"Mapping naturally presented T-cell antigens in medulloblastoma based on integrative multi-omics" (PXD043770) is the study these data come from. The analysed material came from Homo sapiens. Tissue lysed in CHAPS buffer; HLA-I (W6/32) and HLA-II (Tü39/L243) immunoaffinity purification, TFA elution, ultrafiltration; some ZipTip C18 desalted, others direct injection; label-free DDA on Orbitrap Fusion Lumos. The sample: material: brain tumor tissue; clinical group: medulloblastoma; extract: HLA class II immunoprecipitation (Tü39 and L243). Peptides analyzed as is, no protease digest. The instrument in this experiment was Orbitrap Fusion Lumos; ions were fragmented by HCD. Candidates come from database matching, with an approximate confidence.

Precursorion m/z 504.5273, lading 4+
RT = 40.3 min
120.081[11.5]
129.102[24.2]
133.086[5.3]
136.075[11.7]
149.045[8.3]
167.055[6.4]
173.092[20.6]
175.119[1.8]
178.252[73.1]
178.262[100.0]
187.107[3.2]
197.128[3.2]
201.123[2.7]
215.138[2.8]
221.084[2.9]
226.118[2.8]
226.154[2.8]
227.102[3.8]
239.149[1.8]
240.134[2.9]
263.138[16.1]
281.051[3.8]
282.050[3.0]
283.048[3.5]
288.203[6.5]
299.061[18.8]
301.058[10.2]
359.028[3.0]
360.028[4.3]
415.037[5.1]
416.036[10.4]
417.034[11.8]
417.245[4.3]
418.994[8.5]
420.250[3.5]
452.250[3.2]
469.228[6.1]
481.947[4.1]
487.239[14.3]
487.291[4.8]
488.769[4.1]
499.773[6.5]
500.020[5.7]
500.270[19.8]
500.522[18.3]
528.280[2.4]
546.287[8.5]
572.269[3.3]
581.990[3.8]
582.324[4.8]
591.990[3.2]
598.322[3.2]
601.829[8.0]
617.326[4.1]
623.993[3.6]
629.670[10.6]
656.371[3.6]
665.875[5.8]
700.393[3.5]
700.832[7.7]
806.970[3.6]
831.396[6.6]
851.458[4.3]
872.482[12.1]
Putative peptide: KNAEELKARISASAEELR - 0.99
Modified residues: none | Monoisotopic mass: 2014.0807 Da | Precursor mass error: -0.3 ppm | Intensity explained: 19% | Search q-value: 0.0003 | Source protein: Apolipoprotein A-IV (APOA4, P06727) | Neutral mass: 2014.080 Da
Ion assignments: 175.119 y1, 226.118 b2-NH3, 288.203 y2, 417.245 y3, 481.947 y13+++, 500.020 parent-H2O++++, 500.270 parent-NH3++++, 500.522 parent-NH3++++ isotope, 528.280 y4-H2O, 546.287 y4, 572.269 b5, 601.829 y11++, 617.326 y5, 629.670 y17+++, 656.371 b12++, 665.875 y12++, 851.458 y15++